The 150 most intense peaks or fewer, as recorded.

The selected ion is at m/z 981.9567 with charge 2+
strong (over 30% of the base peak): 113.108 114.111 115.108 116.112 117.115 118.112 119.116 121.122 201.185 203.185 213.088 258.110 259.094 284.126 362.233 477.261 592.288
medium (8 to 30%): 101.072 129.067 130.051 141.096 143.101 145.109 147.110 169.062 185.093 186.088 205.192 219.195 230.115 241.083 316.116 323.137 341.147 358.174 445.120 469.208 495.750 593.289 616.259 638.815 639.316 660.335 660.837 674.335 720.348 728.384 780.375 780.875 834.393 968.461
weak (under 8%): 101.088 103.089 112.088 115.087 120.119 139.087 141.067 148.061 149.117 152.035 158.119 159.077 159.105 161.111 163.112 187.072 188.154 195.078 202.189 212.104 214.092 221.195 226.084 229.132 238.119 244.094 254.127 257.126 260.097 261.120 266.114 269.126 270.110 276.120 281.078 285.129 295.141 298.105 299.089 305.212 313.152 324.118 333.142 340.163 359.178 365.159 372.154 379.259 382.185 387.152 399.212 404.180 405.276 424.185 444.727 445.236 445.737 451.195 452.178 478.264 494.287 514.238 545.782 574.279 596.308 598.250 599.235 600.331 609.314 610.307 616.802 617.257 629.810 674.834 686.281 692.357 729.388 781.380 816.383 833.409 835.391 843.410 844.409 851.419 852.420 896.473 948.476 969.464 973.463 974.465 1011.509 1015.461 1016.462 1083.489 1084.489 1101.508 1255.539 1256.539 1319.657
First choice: (itraq8)-GDDQNRQTGAPDAGQE [0.99]
Mods: an iTRAQ 8-plex tag on the N-terminus; Molecular formula: C70[13C]7H123N26[15N]O33; Theoretical neutral mass: 1961.8982 Da; Intensity explained: 65%; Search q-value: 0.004; Source protein: T-complex protein 1 subunit gamma (Cct3, Q6P502); Residues: 530-545; Neutral mass: 1961.899 Da
Annotation:
m/z 148.061: y1
m/z 276.120: y2
m/z 333.142: y3
m/z 404.180: y4
m/z 616.259: y6
m/z 362.233: b1
m/z 477.261: b2
m/z 592.288: b3
m/z 720.348: b4
m/z 834.393: b5
m/z 610.307: b8++
m/z 638.815: b9++
m/z 674.335: b10++
m/z 780.375: b12++
m/z 130.051: y1-H2O
m/z 258.110: y2-H2O
m/z 259.094: y2-NH3
m/z 316.116: y3-NH3
m/z 387.152: y4-NH3
m/z 598.250: y6-H2O
m/z 599.235: y6-NH3
m/z 574.279: b3-H2O
m/z 816.383: b5-H2O
m/z 629.810: b9-H2O++
m/z 692.357: a4
m/z 212.104: TGA-H2O internal
m/z 230.115: TGA internal
m/z 244.094: DAG internal
m/z 257.126: AGQ internal
m/z 284.126: APD internal
m/z 341.147: GAPD internal
m/z 358.174: QTGA internal
m/z 372.154: DAGQ internal
m/z 399.212: QNR internal
m/z 469.208: PDAGQ internal
m/z 514.238: DQNR internal
m/z 101.072: immonium Q
m/z 112.088: immonium R-NH3
m/z 305.212: tag ion
m/z 113.108: reporter
m/z 114.111: reporter
m/z 115.108: reporter
m/z 116.112: reporter
m/z 117.115: reporter
m/z 118.112: reporter
m/z 119.116: reporter
m/z 120.119: reporter
m/z 121.122: reporter
m/z 260.097: y2-NH3 M+1
m/z 285.129: APD internal M+1
m/z 359.178: QTGA internal M+1
m/z 478.264: b2 M+1
m/z 593.289: b3 M+1
m/z 617.257: y6 M+1
m/z 639.316: b9++ M+1
m/z 674.834: b10++ M+1
m/z 780.875: b12++ M+1
m/z 781.380: b12++ M+2
m/z 835.391: b5 M+1

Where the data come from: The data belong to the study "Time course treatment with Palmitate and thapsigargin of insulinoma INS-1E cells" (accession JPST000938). Source species: Rattus rattus. The sample: material: INS-1E insulinoma cells; strain: INS-1E. Protein digestion was performed with trypsin. Fragmentation: HCD; instrument: LTQ Orbitrap Velos.